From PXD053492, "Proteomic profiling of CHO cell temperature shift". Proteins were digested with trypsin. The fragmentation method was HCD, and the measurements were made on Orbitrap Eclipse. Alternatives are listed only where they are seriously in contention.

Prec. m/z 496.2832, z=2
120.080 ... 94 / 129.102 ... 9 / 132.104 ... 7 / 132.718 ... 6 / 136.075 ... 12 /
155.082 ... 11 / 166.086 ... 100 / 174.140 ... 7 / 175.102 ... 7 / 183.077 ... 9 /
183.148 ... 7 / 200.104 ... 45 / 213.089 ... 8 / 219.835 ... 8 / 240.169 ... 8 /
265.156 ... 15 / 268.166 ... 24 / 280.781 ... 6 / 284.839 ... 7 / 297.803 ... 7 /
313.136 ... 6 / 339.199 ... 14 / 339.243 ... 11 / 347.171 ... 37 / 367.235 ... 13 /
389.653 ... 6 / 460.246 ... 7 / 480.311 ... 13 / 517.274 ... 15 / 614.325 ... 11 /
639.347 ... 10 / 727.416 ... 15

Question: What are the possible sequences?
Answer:
* AQFIGPLVF (99%)

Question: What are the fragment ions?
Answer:
y1 166.086
y2 265.156
b2 200.104
b3 347.171
b4 460.246
b5 517.274
b6 614.325
b7 727.416
b2-NH3 183.077
internal GP 155.082
internal IGP 268.166
internal GPLV 367.235
Imm-F 120.080

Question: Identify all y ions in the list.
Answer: y1 and y2.

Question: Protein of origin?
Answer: Phosducin-like protein 3 (Pdcl3, G3HHK4), residues 178 to 186.